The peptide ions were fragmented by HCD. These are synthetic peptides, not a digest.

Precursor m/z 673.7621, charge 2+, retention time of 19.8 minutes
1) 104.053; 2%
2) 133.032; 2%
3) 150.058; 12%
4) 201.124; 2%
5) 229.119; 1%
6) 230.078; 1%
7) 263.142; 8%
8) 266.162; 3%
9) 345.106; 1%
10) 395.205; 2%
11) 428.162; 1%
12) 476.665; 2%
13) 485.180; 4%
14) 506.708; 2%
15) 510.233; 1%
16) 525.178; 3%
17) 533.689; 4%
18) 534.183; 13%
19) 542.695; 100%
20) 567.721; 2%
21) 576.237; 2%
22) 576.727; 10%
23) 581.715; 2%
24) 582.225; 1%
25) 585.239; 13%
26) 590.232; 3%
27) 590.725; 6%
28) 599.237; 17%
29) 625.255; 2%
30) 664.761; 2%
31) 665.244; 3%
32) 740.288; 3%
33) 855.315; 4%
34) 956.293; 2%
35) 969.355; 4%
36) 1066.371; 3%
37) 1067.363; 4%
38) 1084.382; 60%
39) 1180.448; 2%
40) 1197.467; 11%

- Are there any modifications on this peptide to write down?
  No, none to report.

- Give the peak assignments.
  * 150.058 = y1 +M
* 263.142 = y2 +I
* 266.162 = b2 +KH
* 395.205 = b3 +E
* 510.233 = b4 +D
* 625.255 = b5 +D
* 740.288 = b6 +D
* 855.315 = b7 +D
* 428.162 = b7^2
* 969.355 = b8 +N
* 485.180 = b8^2
* 1084.382 = b9 +D
* 542.695 = b9^2
* 1197.467 = b10 +I
* 599.237 = b10^2
* 476.665 = b8-NH3^2
* 1066.371 = b9-H2O
* 1067.363 = b9-NH3
* 533.689 = b9-H2O^2
* 534.183 = b9-NH3^2
* 1180.448 = b10-NH3
* 590.232 = b10-H2O^2
* 590.725 = b10-NH3^2
* 664.761 = parent-H2O^2
* 665.244 = parent-NH3^2
* 201.124 = int. DI-CO
* 229.119 = int. DI
* 230.078 = int. DN
* 345.106 = int. DDN
* 104.053 = M immonium

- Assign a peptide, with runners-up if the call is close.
  #1 KHEDDDDNDIM | 99%